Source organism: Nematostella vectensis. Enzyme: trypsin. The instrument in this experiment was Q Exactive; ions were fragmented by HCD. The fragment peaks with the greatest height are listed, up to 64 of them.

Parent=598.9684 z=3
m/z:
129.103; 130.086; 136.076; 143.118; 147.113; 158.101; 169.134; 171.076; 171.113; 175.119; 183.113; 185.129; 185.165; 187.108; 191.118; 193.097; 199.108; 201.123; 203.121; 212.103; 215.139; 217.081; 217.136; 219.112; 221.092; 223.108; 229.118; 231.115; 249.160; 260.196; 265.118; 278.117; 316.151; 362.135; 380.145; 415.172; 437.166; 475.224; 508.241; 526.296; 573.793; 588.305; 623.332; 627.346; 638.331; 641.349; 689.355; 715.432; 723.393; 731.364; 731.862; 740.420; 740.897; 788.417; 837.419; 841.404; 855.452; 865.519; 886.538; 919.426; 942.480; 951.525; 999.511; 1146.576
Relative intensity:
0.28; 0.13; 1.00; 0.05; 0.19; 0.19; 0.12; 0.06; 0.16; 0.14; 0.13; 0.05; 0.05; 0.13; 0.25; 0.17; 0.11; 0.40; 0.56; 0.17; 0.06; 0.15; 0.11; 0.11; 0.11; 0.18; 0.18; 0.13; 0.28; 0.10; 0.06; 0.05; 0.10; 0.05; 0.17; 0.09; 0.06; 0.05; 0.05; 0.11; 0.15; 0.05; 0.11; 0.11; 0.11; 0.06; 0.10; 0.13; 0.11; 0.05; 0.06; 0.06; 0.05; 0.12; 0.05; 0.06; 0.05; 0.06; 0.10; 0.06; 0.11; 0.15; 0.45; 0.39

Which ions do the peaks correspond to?
147.113 [y_1 +K], 260.196 [y_2 +L], 526.296 [y_4 +HE], 627.346 [y_5 +T], 740.420 [y_6 +L], 855.452 [y_7 +D], 942.480 [y_8 +S], 999.511 [y_9 +G], 1146.576 [y_10 +F], 573.793 [y_10^2+], 623.332 [y_11^2+ +V], 731.364 [y_13^2+ +TD], 841.404 [y_15^2+ +GY], 171.113 [b_2 +IG], 129.103 [y_1-H2O], 130.086 [y_1-NH3], 723.393 [y_6-NH3], 143.118 [a_2], 316.151 [int(TDV)], 362.135 [int(YTD-H2O)], 380.145 [int(YTD)], 437.166 [int(GYTD)], 136.076 [immonium Y], 731.862 [y_13^2+ iso1]

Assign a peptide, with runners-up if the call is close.
IGYTDVFGSDLTHELK
Estimated confidence: confident

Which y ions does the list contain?
y1, y2, y4, y5, y6, y7, y8, y9, y10, y11, y13 and y15.

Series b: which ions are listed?
b2.

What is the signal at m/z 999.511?
Peak m/z 999.511 -> y_9: the last 9 residues (GSDLTHELK), charge 1+.